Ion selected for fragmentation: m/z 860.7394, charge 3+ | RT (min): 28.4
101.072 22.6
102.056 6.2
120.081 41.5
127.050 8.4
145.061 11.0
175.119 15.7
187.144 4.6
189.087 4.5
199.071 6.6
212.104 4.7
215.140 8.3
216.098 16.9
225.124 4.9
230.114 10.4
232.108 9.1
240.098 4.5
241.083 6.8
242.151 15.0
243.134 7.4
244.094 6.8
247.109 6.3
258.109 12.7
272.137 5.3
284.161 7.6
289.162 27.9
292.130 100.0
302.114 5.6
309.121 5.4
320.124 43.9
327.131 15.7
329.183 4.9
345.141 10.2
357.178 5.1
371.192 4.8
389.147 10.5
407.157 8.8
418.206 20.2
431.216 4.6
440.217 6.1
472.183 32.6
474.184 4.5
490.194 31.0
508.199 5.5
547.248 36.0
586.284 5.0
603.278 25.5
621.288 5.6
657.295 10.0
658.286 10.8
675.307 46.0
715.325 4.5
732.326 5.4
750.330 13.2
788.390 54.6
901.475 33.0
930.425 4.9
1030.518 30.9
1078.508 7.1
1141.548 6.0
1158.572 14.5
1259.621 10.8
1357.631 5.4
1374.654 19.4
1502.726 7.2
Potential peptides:
  [+57.0215]-DFSTLESQLQDTQELLQEENR	0.65
  D[+57.0215]FSTLESQLQDTQELLQEENR	0.05
  another sequence or form	0.30
These differ only in where the modification sits.
Annotated peaks under the best match:
292.130  a2
788.390  y6
675.307  y5
320.124  b2
120.081  Imm-F
547.248  y4
901.475  y7
490.194  b4-H2O
1030.518  y8
289.162  y2
603.278  b5-H2O
101.072  Imm-Q
418.206  y3
1374.654  y11
216.098  SQ internal
175.119  y1
327.131  ESQ-H2O internal
242.151  QL internal
1158.572  y9
750.330  b6
258.109  QE internal
145.061  a1
1259.621  y10
658.286  y5-NH3
389.147  b3-H2O
230.114  TQ internal
345.141  ESQ internal
657.295  y5-H2O
407.157  b3
215.140  TL internal
243.134  LE internal
1078.508  b9
244.094  QD internal
102.056  Imm-E
1141.548  y9-NH3
302.114  b2-H2O
621.288  b5
732.326  b6-H2O
1357.631  y11-NH3
272.137  y2-NH3
357.178  LQD internal
225.124  LE-H2O internal
329.183  SQL internal
371.192  QEL internal
212.104  TQ-H2O internal
187.144  TL-CO internal
431.216  STLE internal
474.184  DTQE internal
189.087  ST internal
240.098  QE-H2O internal

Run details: The proteins were cleaved with trypsin. Note that the data were acquired on Q Exactive HF with HCD fragmentation.